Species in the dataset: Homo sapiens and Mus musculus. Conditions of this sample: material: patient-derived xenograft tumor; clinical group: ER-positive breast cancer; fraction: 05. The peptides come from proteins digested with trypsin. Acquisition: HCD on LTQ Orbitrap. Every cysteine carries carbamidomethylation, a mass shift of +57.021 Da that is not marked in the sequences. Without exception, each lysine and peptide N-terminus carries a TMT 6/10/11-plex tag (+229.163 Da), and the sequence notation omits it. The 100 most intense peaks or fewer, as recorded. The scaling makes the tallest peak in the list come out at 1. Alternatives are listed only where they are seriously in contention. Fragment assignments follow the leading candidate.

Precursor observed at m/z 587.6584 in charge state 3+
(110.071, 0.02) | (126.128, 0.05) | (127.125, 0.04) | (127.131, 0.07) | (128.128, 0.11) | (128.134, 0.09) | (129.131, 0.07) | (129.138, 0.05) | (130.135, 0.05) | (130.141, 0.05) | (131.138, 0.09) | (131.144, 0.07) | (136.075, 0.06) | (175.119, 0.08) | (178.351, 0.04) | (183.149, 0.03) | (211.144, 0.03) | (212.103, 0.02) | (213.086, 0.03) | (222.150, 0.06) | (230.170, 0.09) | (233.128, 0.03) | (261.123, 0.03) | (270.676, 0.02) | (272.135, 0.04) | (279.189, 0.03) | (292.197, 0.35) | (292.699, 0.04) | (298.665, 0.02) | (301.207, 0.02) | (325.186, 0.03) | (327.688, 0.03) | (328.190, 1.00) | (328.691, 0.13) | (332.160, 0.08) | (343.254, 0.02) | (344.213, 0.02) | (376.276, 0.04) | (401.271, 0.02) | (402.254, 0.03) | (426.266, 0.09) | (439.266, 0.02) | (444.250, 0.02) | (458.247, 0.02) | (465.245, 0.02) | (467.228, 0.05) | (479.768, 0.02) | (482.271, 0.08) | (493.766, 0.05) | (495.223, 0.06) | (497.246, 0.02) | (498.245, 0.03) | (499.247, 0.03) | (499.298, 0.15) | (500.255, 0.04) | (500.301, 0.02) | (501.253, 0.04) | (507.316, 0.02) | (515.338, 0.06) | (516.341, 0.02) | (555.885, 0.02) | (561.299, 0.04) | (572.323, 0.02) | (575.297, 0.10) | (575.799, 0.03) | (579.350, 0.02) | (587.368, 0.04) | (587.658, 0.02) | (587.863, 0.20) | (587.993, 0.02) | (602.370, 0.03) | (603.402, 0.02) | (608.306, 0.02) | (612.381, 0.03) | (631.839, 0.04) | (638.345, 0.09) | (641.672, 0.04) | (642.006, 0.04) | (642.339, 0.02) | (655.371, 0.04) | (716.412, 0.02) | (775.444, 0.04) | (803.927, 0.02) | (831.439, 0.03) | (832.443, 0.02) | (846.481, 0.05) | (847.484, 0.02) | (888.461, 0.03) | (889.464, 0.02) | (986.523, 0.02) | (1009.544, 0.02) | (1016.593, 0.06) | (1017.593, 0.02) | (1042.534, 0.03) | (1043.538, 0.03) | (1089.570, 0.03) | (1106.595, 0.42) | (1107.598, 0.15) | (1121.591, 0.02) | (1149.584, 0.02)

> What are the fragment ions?
reporter ion = 126.128, reporter ion = 127.125, reporter ion = 127.131, reporter ion = 128.128, reporter ion = 128.134, reporter ion = 129.131, reporter ion = 129.138, reporter ion = 130.135, reporter ion = 130.141, reporter ion = 131.138, reporter ion = 131.144, imm(Y) = 136.075, y1 = 175.119, int IP-CO = 183.149, int IP = 211.144, int PD = 213.086, b2(2+) = 222.150, cleaved tag = 230.170, int PY-CO = 233.128, int PY = 261.123, b3(2+) = 270.676, y2-NH3 = 272.135, int PLN = 325.186, b4(2+) = 328.190, b4(2+) M+1 = 328.691, int PYA = 332.160, b2-NH3 = 426.266, b6(2+) = 458.247, y4-NH3 = 482.271, b7(2+) = 493.766, int PYAY = 495.223, y4 = 499.298, y4 M+1 = 500.301, b8(2+) = 575.297, b8(2+) M+1 = 575.799, prec(3+) = 587.658, prec(3+) M+1 = 587.993, int PYAYI = 608.306, y5 = 612.381, b9(2+) = 631.839, b4-NH3 = 638.345, b4 = 655.371, y6 = 775.444, y7 = 846.481, y7 M+1 = 847.484, b7 = 986.523, y8 = 1009.544, y9-NH3 = 1089.570, y9 = 1106.595, y9 M+1 = 1107.598, a8 = 1121.591, b8 = 1149.584

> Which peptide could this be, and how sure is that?
GRPDPYAYIPLNR - 0.99

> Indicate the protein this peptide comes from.
RRP12-like protein (RRP12, Q5JTH9, Homo sapiens), residues 1246 to 1258.

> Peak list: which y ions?
y1, y4, y5, y6, y7, y8 and y9.

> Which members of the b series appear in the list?
b2, b3, b4, b6, b7, b8 and b9.